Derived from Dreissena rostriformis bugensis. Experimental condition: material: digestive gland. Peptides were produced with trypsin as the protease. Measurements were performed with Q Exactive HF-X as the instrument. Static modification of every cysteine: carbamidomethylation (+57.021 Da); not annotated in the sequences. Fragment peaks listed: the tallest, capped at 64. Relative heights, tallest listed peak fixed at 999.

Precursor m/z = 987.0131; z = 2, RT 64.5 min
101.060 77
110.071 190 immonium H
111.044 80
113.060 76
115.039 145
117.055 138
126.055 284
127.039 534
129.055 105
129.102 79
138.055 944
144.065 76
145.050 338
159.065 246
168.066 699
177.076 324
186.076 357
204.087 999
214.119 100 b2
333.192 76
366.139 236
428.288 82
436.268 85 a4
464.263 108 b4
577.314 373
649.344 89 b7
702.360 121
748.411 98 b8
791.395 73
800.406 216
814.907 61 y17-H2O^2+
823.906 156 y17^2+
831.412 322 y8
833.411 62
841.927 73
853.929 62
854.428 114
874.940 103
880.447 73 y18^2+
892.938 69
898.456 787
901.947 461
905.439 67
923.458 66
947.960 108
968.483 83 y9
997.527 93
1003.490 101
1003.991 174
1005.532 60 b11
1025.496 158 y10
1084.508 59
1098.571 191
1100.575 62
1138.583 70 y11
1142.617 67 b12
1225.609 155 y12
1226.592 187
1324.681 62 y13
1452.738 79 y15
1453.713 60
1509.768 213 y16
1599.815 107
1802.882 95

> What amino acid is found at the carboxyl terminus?
That is arginine (R).

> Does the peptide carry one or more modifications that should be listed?
Modifications to report: none.

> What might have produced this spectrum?
* VNIHGGAVSLGHPIGMSGNR (very high)

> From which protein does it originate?
acetyl-CoA C-acetyltransferase (DPMN_055698, A0A9D4CQF0, Dreissena polymorpha), residues 362 to 381; number of other genes with the same peptide: 1.

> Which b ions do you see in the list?
b2, b4, b7, b8, b11 and b12.